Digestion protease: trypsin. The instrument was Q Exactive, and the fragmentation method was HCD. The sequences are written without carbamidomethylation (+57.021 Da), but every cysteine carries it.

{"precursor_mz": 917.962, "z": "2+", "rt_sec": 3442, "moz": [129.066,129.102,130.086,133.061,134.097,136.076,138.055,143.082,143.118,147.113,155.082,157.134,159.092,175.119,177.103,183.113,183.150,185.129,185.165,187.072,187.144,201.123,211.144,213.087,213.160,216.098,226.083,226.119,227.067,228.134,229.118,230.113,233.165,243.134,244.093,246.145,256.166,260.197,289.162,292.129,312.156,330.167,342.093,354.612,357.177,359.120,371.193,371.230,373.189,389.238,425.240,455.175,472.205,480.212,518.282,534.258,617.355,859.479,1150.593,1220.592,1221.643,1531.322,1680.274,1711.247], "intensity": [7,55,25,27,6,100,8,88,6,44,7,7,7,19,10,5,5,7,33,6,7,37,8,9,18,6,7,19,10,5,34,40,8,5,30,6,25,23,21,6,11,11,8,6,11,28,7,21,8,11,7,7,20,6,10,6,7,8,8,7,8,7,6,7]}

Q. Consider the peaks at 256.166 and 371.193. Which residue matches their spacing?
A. The interval measures 115.027 and matches aspartate (D), residue mass 115.027.

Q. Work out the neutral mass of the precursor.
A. First m/z − 1.00728, then × 2: 1833.909 Da.

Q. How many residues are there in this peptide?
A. Its length is 16 residues.

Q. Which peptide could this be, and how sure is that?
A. [Carbamyl]-VIDQDASGFIEVEELK (fairly confident)

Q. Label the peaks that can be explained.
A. 129.102 y1-18, 130.086 y1-17, 143.082 b1, 147.113 y1, 216.098 int ASG, 256.166 b2, 260.197 y2, 292.129 int SGF, 357.177 int IDQ, 359.120 int DQD, 371.193 b3, 371.230 y3-18, 389.238 y3, 472.205 int IDQD, 518.282 y4, 617.355 y5, 859.479 y7, 1150.593 y10, 1221.643 y11

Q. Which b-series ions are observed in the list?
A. b1, b2 and b3.

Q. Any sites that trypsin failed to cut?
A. None.

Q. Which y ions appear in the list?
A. y1, y2, y3, y4, y5, y7, y10 and y11.

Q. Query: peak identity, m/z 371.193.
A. m/z 371.193 is identified as b3, representing the first 3 residues (VID), charge 1+.